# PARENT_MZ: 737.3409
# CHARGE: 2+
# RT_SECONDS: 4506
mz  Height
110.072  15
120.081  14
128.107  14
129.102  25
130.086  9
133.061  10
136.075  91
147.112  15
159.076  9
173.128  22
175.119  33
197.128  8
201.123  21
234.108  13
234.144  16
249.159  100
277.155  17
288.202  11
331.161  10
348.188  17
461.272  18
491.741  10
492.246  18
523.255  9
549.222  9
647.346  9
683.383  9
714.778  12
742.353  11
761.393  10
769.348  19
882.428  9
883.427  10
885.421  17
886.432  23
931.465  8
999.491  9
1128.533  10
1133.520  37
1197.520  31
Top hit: YISDSM(ox)NWLNSK 0.99
Mods: oxidation on M6 | Formula: C64H96N16O22S | Mass error: +4.5 ppm | Cleavages seen: 7 of 11 | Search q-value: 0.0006 | Protein match: Heat shock 70 kDa protein 4L (Hspa4l, P48722) | Protein positions: 740-751 | Residues the ladder does not order: Y1-I2, S3-M6
Fragment matches:
- 249.159: a2+
- 136.075: immonium Y
- 1133.520: y10-CH4SO+
- 1197.520: y10+
- 129.102: y1-H2O+
- 173.128: IS-CO internal
- 201.123: IS internal
- 461.272: y4+
- 277.155: b2+
- 348.188: y3+
- 234.144: y2+
- 147.112: y1+
- 331.161: y3-NH3+
- 761.393: y6+
- 130.086: y1-NH3+
- 647.346: y5+
- 931.465: y8-CH4SO+

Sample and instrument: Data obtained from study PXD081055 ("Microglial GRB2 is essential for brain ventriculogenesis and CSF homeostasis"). Sample species: Mus musculus. Sample conditions: material: whole brain; genotype: wild type (Grb2 fl/fl control). Digested with trypsin. Mass spectrometer Q Exactive Plus, fragmentation HCD.